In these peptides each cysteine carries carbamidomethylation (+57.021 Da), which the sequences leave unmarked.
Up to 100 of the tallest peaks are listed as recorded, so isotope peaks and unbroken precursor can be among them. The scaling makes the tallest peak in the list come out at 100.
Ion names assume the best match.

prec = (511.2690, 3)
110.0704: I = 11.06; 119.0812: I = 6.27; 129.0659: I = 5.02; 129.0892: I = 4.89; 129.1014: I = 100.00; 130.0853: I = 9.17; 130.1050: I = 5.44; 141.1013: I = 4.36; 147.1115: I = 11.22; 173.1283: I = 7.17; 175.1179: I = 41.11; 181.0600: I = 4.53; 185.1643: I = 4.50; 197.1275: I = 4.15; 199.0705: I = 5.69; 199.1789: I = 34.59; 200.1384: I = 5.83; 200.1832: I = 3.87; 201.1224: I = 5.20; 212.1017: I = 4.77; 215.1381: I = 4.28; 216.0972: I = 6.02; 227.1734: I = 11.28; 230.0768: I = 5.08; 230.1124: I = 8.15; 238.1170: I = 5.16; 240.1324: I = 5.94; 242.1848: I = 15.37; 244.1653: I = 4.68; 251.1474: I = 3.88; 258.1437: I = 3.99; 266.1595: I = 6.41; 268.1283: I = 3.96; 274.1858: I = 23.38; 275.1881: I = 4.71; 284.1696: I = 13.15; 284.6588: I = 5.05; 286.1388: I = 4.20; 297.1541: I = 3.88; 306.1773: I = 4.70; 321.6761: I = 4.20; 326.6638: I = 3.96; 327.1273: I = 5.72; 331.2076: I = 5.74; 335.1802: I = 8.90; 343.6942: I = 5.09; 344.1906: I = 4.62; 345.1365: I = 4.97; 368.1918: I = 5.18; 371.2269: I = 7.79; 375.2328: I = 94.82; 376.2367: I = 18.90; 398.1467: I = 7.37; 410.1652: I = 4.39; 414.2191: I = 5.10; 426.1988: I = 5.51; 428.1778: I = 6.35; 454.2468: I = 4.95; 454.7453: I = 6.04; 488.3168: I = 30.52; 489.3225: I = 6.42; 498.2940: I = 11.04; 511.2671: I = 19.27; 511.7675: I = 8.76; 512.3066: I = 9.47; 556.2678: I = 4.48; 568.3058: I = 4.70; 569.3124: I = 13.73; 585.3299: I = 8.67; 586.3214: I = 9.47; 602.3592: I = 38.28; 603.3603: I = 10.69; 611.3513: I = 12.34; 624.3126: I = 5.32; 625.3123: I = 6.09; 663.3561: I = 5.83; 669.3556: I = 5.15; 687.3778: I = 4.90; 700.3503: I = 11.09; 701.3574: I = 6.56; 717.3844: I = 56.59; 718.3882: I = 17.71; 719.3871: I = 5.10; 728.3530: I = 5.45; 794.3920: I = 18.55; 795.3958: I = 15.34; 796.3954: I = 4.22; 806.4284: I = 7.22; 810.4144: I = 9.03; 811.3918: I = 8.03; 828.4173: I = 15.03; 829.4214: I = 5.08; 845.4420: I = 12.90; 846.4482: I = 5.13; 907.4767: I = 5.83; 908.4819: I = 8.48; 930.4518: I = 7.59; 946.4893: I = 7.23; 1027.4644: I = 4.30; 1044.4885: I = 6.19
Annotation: 175.12 is y1 +R; 274.19 is y2 +V; 375.23 is y3 +T; 488.32 is y4 +I; 602.36 is y5 +N; 717.38 is y6 +D; 845.44 is y7 +Q; 946.49 is y8 +T; 242.18 is b2 +LK; 371.23 is b3 +E; 586.32 is b5 +SQ; 930.45 is b8 +TQD; 1044.49 is b9 +N; 585.33 is y5-NH3; 828.42 is y7-NH3; 414.22 is y7-H2O²⁺; 568.31 is b5-H2O; 284.66 is b5-H2O²⁺; 669.36 is b6-H2O; 335.18 is b6-H2O²⁺; 1027.46 is b9-NH3; 511.27 is precursor³⁺; 173.13 is int(TV-CO); 197.13 is int(IT-H2O); 201.12 is int(TV); 212.10 is int(QT-H2O); 215.14 is int(IT); 216.10 is int(SQ); 230.08 is int(DN); 230.11 is int(QT); 240.13 is int(KE-H2O); 258.14 is int(KE); 327.13 is int(ESQ-H2O); 345.14 is int(ESQ); 275.19 is y2 M+1; 376.24 is y3 M+1; 489.32 is y4 M+1; 603.36 is y5 M+1; 718.39 is y6 M+1; 719.39 is y6 M+2; 829.42 is y7-NH3 M+1; 846.45 is y7 M+1
Sequences that fit:
* LKESQTQDNITVR, confident, 98%
Modified residues: none
Elemental formula: C63H110N20O24
Monoisotopic mass: 1530.8002 Da
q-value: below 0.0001
From protein: Regulator of nonsense transcripts 1 (UPF1, Q92900)
Precursor neutral mass: 1530.785 Da
Order not fixed by the main ion series: L1-K2, S4-Q5
Probable co-eluting peptide: ILMEHIHK [z=2] - 147.11 is y1; 227.17 is b2; 284.17 is y2; 624.31 is b5; 663.36 is y5; 794.39 is y6; 907.48 is y7

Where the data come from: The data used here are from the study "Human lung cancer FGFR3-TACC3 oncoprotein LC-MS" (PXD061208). Sampled organism(s): Homo sapiens. Conditions of this sample: strain: A549; material: cell lysate immunoprecipitate; extract: anti-FLAG immunoprecipitation. The proteins were cleaved with trypsin. Acquired on Orbitrap Exploris 480 with HCD.